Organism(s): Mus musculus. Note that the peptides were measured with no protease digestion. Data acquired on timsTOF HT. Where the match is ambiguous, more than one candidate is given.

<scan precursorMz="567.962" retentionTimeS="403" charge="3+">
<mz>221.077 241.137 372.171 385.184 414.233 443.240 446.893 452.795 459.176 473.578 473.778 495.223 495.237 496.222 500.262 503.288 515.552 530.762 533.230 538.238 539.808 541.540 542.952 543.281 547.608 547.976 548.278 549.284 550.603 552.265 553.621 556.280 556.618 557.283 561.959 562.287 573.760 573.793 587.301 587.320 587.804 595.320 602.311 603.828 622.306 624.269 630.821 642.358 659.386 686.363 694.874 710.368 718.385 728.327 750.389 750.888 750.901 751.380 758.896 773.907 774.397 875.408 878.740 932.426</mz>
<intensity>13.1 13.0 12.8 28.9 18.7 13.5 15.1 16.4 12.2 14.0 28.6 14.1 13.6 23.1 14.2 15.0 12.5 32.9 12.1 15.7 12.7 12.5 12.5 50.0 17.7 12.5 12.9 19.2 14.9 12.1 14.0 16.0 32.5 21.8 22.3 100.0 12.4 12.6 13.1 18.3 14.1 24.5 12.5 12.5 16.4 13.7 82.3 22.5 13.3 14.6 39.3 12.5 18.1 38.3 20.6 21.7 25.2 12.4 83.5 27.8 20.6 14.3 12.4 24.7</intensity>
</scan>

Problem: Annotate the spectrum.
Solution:
y3: 385.18
y6: 728.33
y7: 875.41
y8: 932.43
y9++: 530.76
y10++: 587.30
y11++: 630.82
y12++: 694.87
y13++: 758.90
b6: 642.36
b8++: 414.23
b11++: 595.32
b14++: 773.91
y4-H2O: 495.24
y4-NH3: 496.22
y5-NH3: 624.27
y11-NH3++: 622.31
y12-NH3++: 686.36
y13-NH3++: 750.39
precursor-H2O+++: 561.96
precursor-NH3+++: 562.29
y10++ M+1: 587.80
y13-NH3++ M+1: 750.89

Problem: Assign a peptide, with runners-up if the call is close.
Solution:
1. GQQKSLKGFSQQTQH [0.99]

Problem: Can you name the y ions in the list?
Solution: y3, y6, y7, y8, y9, y10, y11, y12 and y13.

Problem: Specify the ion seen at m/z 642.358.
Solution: The m/z 642.358 peak is b6, meaning the first 6 residues (GQQKSL), charge 1+.

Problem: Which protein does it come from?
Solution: Svs2 protein (Semg1, Q3B802), residues 268 to 282 (other genes whose proteins hold it: 1).

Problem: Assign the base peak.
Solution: m/z 562.287 corresponds to precursor-NH3+++, i.e. the whole peptide after loss of ammonia.